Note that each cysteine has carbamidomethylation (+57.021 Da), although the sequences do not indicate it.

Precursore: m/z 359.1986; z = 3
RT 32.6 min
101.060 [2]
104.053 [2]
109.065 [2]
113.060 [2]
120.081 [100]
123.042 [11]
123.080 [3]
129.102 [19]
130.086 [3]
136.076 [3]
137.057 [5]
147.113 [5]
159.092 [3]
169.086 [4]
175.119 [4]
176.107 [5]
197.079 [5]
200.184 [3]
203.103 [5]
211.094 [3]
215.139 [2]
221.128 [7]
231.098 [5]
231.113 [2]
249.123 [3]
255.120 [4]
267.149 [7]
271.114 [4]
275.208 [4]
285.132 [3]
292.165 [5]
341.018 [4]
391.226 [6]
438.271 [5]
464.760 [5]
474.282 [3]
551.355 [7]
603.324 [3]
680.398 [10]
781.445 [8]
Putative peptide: FFTELYKK [almost certain, 99%]
Mods: none
Elemental formula: C54H78N10O13
Share of listed intensity explained: 73%
Bond coverage: 7 of 7
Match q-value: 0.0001
Order not shown by the fragments: none
Peak annotations: 147.113 y1, 275.208 y2, 438.271 y3, 551.355 y4, 680.398 y5, 781.445 y6, 391.226 y6²⁺, 464.760 y7²⁺, 129.102 y1-H2O, 130.086 y1-NH3, 267.149 a2, 203.103 internal TE-CO, 221.128 internal FT-CO, 231.098 internal TE, 231.113 internal FT-H2O, 249.123 internal FT, 292.165 internal YK, 120.081 imm(F), 136.076 imm(Y)

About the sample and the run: The digest was prepared with trypsin. Precursors were fragmented using HCD; instrument: Orbitrap Exploris 480.